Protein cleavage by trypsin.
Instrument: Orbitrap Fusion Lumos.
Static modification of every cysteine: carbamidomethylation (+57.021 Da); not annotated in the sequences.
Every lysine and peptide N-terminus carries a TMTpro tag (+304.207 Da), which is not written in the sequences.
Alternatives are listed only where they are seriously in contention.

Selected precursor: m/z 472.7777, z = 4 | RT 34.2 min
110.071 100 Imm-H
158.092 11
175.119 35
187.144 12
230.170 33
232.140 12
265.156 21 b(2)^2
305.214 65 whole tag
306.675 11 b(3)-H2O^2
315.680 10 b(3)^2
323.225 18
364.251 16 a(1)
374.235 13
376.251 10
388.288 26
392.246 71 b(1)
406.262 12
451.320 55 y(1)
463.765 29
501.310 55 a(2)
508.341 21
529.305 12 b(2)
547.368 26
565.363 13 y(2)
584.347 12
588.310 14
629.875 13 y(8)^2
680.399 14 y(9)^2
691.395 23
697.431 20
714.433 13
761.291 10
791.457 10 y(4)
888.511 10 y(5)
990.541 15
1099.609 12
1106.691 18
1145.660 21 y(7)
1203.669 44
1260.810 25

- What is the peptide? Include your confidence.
  SHTITRPPENK
P(correct): 99%